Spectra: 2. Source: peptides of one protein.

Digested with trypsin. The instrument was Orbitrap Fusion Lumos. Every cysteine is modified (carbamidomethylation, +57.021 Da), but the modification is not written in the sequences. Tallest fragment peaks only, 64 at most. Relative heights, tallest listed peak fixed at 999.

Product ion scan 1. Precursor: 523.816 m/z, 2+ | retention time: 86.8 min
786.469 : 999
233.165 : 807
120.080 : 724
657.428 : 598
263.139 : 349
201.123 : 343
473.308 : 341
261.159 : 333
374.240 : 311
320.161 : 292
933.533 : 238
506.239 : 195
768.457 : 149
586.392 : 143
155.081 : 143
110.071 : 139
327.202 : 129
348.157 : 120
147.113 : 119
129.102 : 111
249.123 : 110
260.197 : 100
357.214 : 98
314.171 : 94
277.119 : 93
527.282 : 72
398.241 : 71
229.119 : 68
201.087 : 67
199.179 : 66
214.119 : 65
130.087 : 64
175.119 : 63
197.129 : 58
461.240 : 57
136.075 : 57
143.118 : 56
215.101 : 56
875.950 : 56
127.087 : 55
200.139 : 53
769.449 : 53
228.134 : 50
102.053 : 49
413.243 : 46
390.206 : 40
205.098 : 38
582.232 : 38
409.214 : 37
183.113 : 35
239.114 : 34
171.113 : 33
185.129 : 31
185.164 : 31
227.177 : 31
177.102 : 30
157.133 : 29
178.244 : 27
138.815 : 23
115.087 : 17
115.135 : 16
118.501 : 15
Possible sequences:
1. LFEAIVNLK	high
Identified fragments:
ion	m/z
imm(E)	102.053
imm(F)	120.080
y1-H2O+	129.102
y1-NH3+	130.087
y1+	147.113
internal-AI-CO	157.133
internal-AI	185.129
internal-NL-CO	200.139
internal-EA	201.087
internal-VN	214.119
internal-NL	228.134
a2+	233.165
internal-FE-CO	249.123
y2+	260.197
b2+	261.159
internal-FE	277.119
internal-EAI	314.171
internal-IVN	327.202
internal-FEA	348.157
y3-NH3+	357.214
y3+	374.240
b3+	390.206
internal-AIVN	398.241
internal-EAIV	413.243
b4+	461.240
y4+	473.308
y5+	586.392
y6+	657.428
y7-H2O+	768.457
y7-NH3+	769.449
y7+	786.469
y8+	933.533

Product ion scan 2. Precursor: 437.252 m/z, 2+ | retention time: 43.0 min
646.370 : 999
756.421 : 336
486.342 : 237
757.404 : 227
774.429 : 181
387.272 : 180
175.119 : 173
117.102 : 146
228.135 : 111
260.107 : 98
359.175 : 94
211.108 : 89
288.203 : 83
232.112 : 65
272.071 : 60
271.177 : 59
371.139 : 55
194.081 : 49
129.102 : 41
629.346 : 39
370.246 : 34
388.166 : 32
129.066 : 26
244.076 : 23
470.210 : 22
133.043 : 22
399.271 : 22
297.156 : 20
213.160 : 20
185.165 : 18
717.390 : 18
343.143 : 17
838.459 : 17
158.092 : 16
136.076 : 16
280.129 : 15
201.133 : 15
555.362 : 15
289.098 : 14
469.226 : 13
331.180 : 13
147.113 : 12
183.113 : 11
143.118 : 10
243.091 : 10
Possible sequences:
1. VQCVVIR	high
Identified fragments:
ion	m/z
imm(C(cam))	133.043
y1-NH3+	158.092
y1+	175.119
internal-VI-CO	185.165
b2-NH3+	211.108
internal-VI	213.160
b2+	228.135
internal-CV-CO	232.112
internal-CV	260.107
y2-NH3+	271.177
y2+	288.203
internal-QC	289.098
internal-CVV	359.175
y3-NH3+	370.246
b3-NH3+	371.139
y3+	387.272
b3+	388.166
b4-H2O+	469.226
b4-NH3+	470.210
y4+	486.342
y5-NH3+	629.346
y5+	646.370
y6-NH3+	757.404
y6+	774.429

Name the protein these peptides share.
3-hydroxyisobutyryl-CoA hydrolase, mitochondrial (g.31990, A0A1B6H0K1, Cuerna arida).

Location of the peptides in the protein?
VQCVVIR (78-84), LFEAIVNLK (222-230).

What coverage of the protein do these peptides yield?
16 of the 381 residues, or 4%.